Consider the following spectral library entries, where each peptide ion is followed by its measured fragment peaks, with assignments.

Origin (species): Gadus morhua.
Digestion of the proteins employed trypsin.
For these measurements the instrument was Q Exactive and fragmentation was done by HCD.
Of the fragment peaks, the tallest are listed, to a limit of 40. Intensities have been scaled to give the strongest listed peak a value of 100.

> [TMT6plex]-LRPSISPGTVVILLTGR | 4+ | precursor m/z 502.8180
125.24 7
125.30 7
158.09 12 y1-NH3
175.12 18 y1
185.16 8
199.18 16 internal IL-CO
215.11 10 y2-NH3
227.18 12 internal IL
230.17 13 tag ion
232.14 9 y2
248.18 7
316.16 12 y3-NH3
333.19 33 y3
376.28 10
442.28 13 b6^2
443.31 6
446.27 67 y4
489.36 8
519.32 26 b8^2
547.32 7
547.83 28
555.85 45
559.36 78 y5
560.84 57 b9-H2O^2
569.84 100 b9^2
596.37 9
597.36 9
605.38 28
610.37 24 b10-H2O^2
619.38 91 b10^2
644.36 17
668.91 38 b11^2
672.44 50 y6
673.37 7
771.51 16 y7
883.56 8 b6
1120.67 7 b9-H2O
1138.68 18 b9
1209.75 8 a10
1237.75 8 b10
Confidence in the match: very strong

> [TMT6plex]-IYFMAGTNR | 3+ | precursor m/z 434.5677
110.07 7
112.09 3 imm. R-NH3
120.08 54 imm. F
125.22 4
125.24 8
125.25 3
125.28 5
125.28 3
125.30 3
136.08 8 imm. Y
158.09 7 y1-NH3
175.12 20 y1
212.10 3
215.11 3 y4-H2O^2
230.17 35 tag ion
248.18 10
255.11 7
272.14 10 y2-NH3
289.16 6 y2
315.26 19 a1
342.27 4
343.25 55 b1
373.18 3 y3-NH3
376.28 5
390.21 5 y3
412.19 3
429.22 5 y4-H2O
430.20 5 y4-NH3
447.23 43 y4
462.33 3
478.32 12 a2
500.26 5 y5-H2O
501.03 3
501.24 4 y5-NH3
506.32 100 b2
518.27 62 y5
625.39 22 a3
649.31 7 y6
653.39 52 b3
784.43 7 b4
Confidence in the match: very strong

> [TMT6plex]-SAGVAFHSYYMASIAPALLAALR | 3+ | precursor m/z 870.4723
110.07 30 imm. H
120.08 20 imm. F
125.24 10
125.28 8
136.08 9 imm. Y
175.12 9 y1
197.39 8
230.17 33 tag ion
248.18 24
331.22 26
376.28 11
416.31 7
444.30 35
450.25 13 b7^2
484.76 23 b8-H2O^2
493.77 30 b8^2
515.34 53
532.37 7
544.33 8 b4
566.29 18 b9-H2O^2
575.30 12 b9^2
615.37 22 b5
615.40 15
642.83 7
643.40 100
656.83 13 b10^2
728.49 14
756.48 87
762.44 33 b6
772.44 8
824.54 18 y8
825.50 18
842.53 36
853.50 10
895.57 16 y9
1008.66 7 y10
1095.69 14 y11
1166.73 13 y12
1297.77 9 y13
1460.83 7 y14
Confidence in the match: very strong

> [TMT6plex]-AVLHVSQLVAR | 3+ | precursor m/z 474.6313
110.07 97 imm. H
120.08 4
125.25 7
125.29 7
136.08 4
158.09 6 y1-NH3
175.12 20 y1
216.10 10 internal SQ
229.13 5 y2-NH3
230.17 19 tag ion
246.16 4 y2
248.18 24
255.15 4
301.21 11 b1
311.72 4
325.71 15 b4^2
329.18 11 internal SQL
345.22 6 y3
372.28 9 a2
376.28 4
400.28 46 b2
446.79 4
458.31 9 y4
463.32 5
485.36 6 a3
505.86 5
513.36 100 b3
519.86 6
586.37 8 y5
604.37 5
622.42 5 a4
632.92 4
633.42 8
634.92 5
650.42 9 b4
673.40 49 y6
772.47 20 y7
791.46 4
793.47 4
794.47 5
Confidence in the match: very strong

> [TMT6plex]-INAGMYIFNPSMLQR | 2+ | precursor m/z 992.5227
120.08 16 imm. F
125.22 8
125.24 11
125.24 8
125.28 7
125.28 9
125.30 10
136.08 13 imm. Y
175.12 20 y1
197.32 12
197.32 7
230.17 100 tag ion
248.18 34
315.26 29 a1
343.25 31 b1
376.28 11
457.30 24 b2
500.34 11 a3
501.05 7
528.33 12 b3
585.36 18 b4
688.40 9 a5
714.36 10 y6-NH3
716.40 24 b5
731.39 21 y6
845.43 9 y7
879.46 39 b6
984.51 7
1105.58 8 y9
1139.61 11 b8
1253.65 18 b9
1268.65 11 y10
1399.69 7 y11
1456.70 14 y12
1457.71 15 y12 isotope
1527.74 12 y13
1641.78 28 y14
1825.91 12
1826.91 22
2004.19 9
Confidence in the match: very strong